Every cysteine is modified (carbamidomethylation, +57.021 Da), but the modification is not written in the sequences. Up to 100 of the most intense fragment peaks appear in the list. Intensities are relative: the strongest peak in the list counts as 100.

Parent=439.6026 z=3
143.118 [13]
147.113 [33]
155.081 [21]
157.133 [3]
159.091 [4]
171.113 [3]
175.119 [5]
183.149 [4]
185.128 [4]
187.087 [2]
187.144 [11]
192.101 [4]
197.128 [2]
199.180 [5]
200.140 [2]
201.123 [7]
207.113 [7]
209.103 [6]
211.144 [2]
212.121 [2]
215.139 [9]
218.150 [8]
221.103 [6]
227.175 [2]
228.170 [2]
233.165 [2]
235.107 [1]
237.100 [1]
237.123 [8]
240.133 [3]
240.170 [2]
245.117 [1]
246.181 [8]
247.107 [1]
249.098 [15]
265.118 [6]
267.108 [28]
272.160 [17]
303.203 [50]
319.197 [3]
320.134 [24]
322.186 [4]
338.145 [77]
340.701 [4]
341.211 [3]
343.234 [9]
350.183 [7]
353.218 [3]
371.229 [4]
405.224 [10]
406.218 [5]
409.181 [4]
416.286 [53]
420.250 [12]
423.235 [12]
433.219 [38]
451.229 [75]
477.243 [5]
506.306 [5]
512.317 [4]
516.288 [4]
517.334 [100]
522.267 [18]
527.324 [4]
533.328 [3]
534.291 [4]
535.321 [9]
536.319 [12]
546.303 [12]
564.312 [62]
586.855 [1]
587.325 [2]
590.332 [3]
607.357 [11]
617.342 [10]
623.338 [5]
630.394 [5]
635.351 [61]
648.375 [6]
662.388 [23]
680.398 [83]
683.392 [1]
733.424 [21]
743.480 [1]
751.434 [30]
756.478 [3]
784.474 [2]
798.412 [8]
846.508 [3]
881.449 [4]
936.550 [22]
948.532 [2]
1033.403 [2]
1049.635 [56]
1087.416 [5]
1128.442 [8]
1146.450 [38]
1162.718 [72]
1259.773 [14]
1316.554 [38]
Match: GPLLNK[Methyl]FLTTAK
Confidence: 90%
Other contenders: none in contention
Modifications: methylation on K6
Chemical formula: C62H105N15O16
Calculated monoisotopic mass: 1315.7864 Da
Share of listed intensity explained: 25%
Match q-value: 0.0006
Protein match: Complement C3 (C3, P01024)
Position in protein: 1204-1215
Taxon: Homo sapiens
Measured neutral mass: 1315.786 Da
Stretches of unproven order: N5-K6, L8-T9
Fragment matches: 147.113 = y1 | 218.150 = y2 | 319.197 = y3 | 533.328 = y5 | 680.398 = y6 | 340.701 = y6^2 | 936.550 = y8 | 1049.635 = y9 | 1162.718 = y10 | 1259.773 = y11 | 630.394 = y11^2 | 155.081 = b2 | 784.474 = b7 | 200.140 = y2-H2O | 201.123 = y2-NH3 | 662.388 = y6-H2O | 240.170 = a3 | 756.478 = a7

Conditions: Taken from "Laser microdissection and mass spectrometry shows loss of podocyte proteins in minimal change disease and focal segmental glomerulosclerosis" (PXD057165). Organism(s): Homo sapiens. Sample details: material: kidney glomeruli (laser-microdissected, FFPE biopsy); clinical group: membranous nephropathy. Enzyme: trypsin. MS used: Q Exactive.